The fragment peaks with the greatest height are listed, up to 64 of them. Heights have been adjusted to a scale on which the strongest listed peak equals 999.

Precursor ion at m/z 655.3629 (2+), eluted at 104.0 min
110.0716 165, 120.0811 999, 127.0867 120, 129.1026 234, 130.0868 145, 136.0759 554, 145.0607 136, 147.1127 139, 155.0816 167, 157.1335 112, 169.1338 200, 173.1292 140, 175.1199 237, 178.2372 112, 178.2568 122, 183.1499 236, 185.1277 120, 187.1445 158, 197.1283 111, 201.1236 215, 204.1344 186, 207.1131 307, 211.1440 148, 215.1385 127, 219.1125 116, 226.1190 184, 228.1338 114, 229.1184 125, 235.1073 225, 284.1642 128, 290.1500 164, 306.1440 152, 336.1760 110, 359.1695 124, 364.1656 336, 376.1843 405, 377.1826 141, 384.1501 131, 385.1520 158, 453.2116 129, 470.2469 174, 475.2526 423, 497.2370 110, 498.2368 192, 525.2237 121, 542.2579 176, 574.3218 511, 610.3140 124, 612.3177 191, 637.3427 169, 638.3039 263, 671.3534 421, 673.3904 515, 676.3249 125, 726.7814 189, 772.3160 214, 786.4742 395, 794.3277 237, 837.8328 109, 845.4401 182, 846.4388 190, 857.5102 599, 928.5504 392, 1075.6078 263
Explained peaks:
imm. F 120.0811
y1-H2O+ 129.1026
y1-NH3+ 130.0868
y1+ 147.1127
int. AL-CO 157.1335
int. AL 185.1277
y2+ 204.1344
a2+ 207.1131
int. FA 219.1125
b2+ 235.1073
int. FAA 290.1500
int. SFA 306.1440
b3-H2O+ 364.1656
y4+ 376.1843
int. SFAA 377.1826
b4+ 453.2116
y5+ 475.2526
y6+ 574.3218
b6+ 637.3427
y7+ 673.3904
y8+ 786.4742
y9+ 857.5102
y10+ 928.5504
y11+ 1075.6078
Sequences that fit:
- FSFAALVVVGDGK 99%
Mods: none
Calculated mass: 1308.7078 Da
Precursor mass error: +2.6 ppm
Explained intensity: 50%
Backbone bonds with an ion: 10 of 12
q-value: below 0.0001
From protein: Small ribosomal subunit protein uS5 (rpsE, Q2RFR4)
Position in protein: 31-43
Residues whose order the peaks leave open: F1-S2, G10-D11

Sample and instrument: The sample was prepared from Moorella thermoacetica ATCC 39073. Cleaved with trypsin. Spectra were recorded on Orbitrap Fusion Lumos using HCD fragmentation.